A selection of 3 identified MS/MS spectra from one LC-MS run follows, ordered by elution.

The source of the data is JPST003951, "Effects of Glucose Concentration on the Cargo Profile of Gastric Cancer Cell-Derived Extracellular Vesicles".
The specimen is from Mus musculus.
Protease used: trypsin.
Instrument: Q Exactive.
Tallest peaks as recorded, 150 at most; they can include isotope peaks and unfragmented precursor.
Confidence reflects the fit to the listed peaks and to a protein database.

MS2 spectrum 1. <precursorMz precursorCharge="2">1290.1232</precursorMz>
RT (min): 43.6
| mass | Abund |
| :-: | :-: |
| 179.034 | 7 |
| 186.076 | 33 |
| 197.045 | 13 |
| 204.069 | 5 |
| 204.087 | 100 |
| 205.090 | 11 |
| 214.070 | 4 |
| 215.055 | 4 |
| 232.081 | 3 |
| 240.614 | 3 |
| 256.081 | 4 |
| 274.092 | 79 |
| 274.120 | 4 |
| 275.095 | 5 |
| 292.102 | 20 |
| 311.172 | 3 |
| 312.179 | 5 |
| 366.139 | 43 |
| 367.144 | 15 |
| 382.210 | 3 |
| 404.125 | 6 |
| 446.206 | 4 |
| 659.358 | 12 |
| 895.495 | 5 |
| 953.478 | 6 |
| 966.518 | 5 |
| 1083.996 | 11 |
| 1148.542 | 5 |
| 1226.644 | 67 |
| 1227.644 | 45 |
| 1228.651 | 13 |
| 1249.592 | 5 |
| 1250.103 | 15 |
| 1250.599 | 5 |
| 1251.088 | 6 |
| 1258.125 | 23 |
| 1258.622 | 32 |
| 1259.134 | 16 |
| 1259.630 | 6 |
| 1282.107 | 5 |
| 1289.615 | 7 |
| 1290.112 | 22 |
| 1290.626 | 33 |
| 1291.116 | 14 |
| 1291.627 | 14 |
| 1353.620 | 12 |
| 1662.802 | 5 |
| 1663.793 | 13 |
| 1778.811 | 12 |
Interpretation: NLM[Oxidation]ALDKDSFSDPYAHVSFLHR - probable, 90%
Modified residues: oxidation on M3 | Bonds covered: 8 of 21
Assigned peaks:
m/z 312.179: y_2
m/z 659.358: y_5
m/z 895.495: y_7
m/z 966.518: y_8
m/z 1226.644: y_10
m/z 1662.802: y_14
m/z 953.478: y_16++
m/z 446.206: b_4
m/z 1353.620: b_12
m/z 311.172: b_3-CH4SO
m/z 382.210: b_4-CH4SO
m/z 1258.125: parent-CH4SO++
m/z 1227.644: y_10 isotope
m/z 1228.651: y_10 2nd isotope
m/z 1258.622: parent-CH4SO++ isotope
m/z 1259.134: parent-CH4SO++ 2nd isotope
m/z 1259.630: parent-CH4SO++ 3rd isotope

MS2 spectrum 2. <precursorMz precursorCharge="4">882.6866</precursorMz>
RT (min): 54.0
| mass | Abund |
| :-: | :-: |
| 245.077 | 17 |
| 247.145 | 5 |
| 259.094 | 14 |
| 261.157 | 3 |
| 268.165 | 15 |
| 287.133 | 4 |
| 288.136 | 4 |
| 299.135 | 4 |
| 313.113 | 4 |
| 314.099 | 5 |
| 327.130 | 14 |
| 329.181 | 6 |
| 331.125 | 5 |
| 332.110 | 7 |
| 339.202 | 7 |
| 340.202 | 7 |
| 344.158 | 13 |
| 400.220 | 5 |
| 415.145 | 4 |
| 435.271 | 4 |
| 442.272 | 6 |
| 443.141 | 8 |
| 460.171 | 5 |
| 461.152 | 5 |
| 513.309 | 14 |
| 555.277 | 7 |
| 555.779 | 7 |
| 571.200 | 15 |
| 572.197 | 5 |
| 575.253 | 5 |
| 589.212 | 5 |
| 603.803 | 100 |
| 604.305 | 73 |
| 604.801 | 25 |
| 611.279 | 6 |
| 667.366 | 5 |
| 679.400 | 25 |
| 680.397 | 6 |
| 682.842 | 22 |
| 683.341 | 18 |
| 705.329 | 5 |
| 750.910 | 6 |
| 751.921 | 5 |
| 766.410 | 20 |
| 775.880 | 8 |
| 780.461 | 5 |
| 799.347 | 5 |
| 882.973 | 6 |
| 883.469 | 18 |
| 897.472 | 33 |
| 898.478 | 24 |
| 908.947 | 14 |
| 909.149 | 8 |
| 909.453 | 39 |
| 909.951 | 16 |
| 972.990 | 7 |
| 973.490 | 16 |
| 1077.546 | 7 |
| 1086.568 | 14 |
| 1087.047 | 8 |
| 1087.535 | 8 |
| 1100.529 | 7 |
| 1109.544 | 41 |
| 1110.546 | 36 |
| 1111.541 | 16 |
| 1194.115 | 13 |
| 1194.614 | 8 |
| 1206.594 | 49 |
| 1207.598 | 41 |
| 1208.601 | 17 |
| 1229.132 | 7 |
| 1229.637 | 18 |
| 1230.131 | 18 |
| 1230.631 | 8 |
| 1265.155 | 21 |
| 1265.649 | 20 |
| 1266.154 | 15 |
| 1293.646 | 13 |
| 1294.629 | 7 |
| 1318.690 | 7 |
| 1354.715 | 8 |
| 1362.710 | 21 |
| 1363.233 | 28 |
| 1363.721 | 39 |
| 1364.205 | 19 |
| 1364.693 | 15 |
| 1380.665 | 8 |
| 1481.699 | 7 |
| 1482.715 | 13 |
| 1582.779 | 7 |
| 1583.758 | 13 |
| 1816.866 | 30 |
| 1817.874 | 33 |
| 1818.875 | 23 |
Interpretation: SQQSDEEPVAASQLLKPHTTSSPPDMSPFFLR - probable, 90%
Modified residues: none | Bonds covered: 15 of 31
Assigned peaks:
m/z 435.271: y_3
m/z 679.400: y_5
m/z 340.202: y_5++
m/z 766.410: y_6
m/z 897.472: y_7
m/z 1109.544: y_9
m/z 555.277: y_9++
m/z 1206.594: y_10
m/z 603.803: y_10++
m/z 1293.646: y_11
m/z 1380.665: y_12
m/z 1481.699: y_13
m/z 1582.779: y_14
m/z 1816.866: y_16
m/z 908.947: y_16++
m/z 972.990: y_17++
m/z 1229.132: y_22++
m/z 1362.710: y_25++
m/z 344.158: b_3
m/z 1583.758: b_15
m/z 973.490: b_18++
m/z 1077.546: y_19-NH3++
m/z 327.130: b_3-NH3
m/z 245.077: internal DE
m/z 259.094: internal EE
m/z 268.165: internal PVA
m/z 287.133: internal ASQ
m/z 313.113: internal QSD-H2O
m/z 314.099: internal SDE-H2O
m/z 329.181: internal SQL
m/z 331.125: internal QSD
m/z 332.110: internal SDE
m/z 339.202: internal PVAA
m/z 400.220: internal ASQL
m/z 460.171: internal QSDE
m/z 461.152: internal SDEE
m/z 611.279: internal PHTTSS
m/z 555.779: y_9++ isotope
m/z 604.305: y_10++ isotope
m/z 604.801: y_10++ 2nd isotope
m/z 680.397: y_5 isotope
m/z 898.478: y_7 isotope
m/z 1110.546: y_9 isotope
m/z 1111.541: y_9 2nd isotope
m/z 1207.598: y_10 isotope
m/z 1208.601: y_10 2nd isotope
m/z 1229.637: y_22++ isotope
m/z 1230.131: y_22++ 2nd isotope
m/z 1230.631: y_22++ 3rd isotope
m/z 1482.715: y_13 isotope
m/z 1817.874: y_16 isotope
m/z 1818.875: y_16 2nd isotope

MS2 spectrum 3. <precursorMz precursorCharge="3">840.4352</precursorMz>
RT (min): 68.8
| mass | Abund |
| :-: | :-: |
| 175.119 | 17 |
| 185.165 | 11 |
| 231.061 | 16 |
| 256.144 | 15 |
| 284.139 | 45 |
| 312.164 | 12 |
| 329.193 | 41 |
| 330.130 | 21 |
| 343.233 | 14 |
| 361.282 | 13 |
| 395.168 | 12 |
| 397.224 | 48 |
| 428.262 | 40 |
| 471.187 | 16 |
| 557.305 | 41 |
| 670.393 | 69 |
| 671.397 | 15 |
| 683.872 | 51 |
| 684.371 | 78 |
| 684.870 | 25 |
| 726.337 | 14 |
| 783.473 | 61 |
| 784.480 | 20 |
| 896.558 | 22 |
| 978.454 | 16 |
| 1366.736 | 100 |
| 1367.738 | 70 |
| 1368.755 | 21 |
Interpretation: DDVAQEPWLVPGSNDLLLEVGPR - probable, 90%
Modified residues: none | Bonds covered: 10 of 22
Assigned peaks:
m/z 175.119: y_1
m/z 329.193: y_3
m/z 428.262: y_4
m/z 557.305: y_5
m/z 670.393: y_6
m/z 783.473: y_7
m/z 896.558: y_8
m/z 1366.736: y_13
m/z 683.872: y_13++
m/z 231.061: b_2
m/z 330.130: b_3
m/z 312.164: y_3-NH3
m/z 256.144: internal PW-CO
m/z 284.139: internal PW
m/z 397.224: internal PWL
m/z 471.187: internal PGSND
m/z 671.397: y_6 isotope
m/z 684.371: y_13++ isotope
m/z 684.870: y_13++ 2nd isotope
m/z 784.480: y_7 isotope
m/z 1367.738: y_13 isotope